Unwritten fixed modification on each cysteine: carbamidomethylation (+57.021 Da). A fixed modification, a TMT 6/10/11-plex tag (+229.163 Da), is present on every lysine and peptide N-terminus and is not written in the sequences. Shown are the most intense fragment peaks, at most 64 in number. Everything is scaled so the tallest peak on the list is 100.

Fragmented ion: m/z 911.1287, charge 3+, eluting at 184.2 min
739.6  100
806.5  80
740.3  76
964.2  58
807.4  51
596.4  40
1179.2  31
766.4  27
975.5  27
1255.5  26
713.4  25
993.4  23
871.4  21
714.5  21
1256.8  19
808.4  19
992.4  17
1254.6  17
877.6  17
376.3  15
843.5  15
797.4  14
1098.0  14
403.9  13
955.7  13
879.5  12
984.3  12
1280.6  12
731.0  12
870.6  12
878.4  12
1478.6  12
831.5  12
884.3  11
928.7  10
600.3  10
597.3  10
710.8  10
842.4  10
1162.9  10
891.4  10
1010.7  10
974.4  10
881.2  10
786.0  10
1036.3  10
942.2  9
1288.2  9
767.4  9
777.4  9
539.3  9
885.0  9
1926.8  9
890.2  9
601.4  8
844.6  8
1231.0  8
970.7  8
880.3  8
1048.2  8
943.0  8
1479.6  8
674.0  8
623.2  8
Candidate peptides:
#1 AVSIIECDM(ox)NVDFDAPLGYK | 99%
Modified residues: oxidation on M9
Calculated monoisotopic mass: 2730.3650 Da
Explained intensity: 41%
Bonds covered: 10 of 19
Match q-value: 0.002
From protein: Ubiquitin recognition factor in ER-associated degradation protein 1 (UFD1, Q92890)
Position in protein: 179-198
Taxon: Homo sapiens
Annotation: 376.3 y1; 403.9 y5^2; 539.3 y2; 596.4 y3; 597.3 y3+i; 600.3 b4; 713.4 b5; 739.6 b11^2; 806.5 y5; 807.4 y5+i; 842.4 b6; 870.6 b13^2; 877.6 y6; 878.4 y6+i; 974.4 y7-18 or a7; 975.5 y7-17; 992.4 y7; 1254.6 y9

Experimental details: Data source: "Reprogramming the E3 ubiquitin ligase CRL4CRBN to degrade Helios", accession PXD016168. Sample: Homo sapiens. The sample: run type: fraction series; strain: Jurkat; material: cells; health: T-cell acute lymphoblastic leukemia cell line; time: 4 hours; tmt channels: vehicle (DMSO) x3, ALV1 1 µM, ALV2 1 µM; fraction: 6. Peptides were generated by digestion with trypsin. Which instrument and fragmentation? Orbitrap Fusion Lumos and CID. The fragment scans are low resolution (about ±0.5 m/z).